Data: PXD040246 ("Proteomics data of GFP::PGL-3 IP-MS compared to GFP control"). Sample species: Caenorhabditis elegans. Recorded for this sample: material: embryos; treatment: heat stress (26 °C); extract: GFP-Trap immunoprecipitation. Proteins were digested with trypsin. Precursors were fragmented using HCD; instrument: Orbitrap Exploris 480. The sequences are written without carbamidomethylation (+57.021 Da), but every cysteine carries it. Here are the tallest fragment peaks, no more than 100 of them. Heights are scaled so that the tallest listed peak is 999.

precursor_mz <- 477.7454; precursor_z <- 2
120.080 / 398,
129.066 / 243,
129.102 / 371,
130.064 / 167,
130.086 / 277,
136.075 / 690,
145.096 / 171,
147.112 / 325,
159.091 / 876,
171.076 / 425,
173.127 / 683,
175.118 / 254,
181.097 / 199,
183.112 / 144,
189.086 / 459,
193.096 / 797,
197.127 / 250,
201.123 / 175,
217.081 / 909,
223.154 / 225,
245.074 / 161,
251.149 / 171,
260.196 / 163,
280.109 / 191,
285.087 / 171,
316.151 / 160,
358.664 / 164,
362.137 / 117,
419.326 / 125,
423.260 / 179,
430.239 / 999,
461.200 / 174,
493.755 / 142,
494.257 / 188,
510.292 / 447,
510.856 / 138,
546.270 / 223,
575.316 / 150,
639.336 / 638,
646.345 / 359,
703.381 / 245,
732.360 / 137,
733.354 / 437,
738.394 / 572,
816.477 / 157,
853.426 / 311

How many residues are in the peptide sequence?
8 residues.

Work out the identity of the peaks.
129.102: y1-18
130.086: y1-17
136.075: Y immonium
147.112: y1
189.086: a2
217.081: b2
260.196: y2
316.151: b3
423.260: y3
510.292: y4
639.336: y5
738.394: y6
853.426: y7

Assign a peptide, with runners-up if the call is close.
TDVESYIK (confidence 0.90)